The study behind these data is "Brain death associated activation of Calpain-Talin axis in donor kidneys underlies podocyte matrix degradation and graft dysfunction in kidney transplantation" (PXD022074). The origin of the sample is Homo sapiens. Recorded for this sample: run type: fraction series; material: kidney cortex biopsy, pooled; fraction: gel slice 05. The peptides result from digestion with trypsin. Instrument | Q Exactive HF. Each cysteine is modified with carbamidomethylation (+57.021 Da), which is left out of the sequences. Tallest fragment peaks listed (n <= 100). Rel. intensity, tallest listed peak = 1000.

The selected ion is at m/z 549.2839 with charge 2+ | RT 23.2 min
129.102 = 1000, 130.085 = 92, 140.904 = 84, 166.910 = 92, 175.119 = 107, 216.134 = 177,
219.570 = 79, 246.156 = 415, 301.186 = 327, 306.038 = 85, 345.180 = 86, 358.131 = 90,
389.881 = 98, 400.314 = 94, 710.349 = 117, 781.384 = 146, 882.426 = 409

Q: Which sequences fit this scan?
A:
1) SKTATFTDAR | 0.99

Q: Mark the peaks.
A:
175.119 y1
246.156 y2
710.349 y6
781.384 y7
882.426 y8
216.134 b2
301.186 int. KTA

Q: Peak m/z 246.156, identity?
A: That peak, m/z 246.156, is y2: the last 2 residues (AR), charge 1+.

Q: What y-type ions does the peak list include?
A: y1, y2, y6, y7 and y8.

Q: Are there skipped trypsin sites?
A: Missed after K2; count 1.

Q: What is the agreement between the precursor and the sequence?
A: We calculate m/z 549.2829, so the error is +1.8 ppm.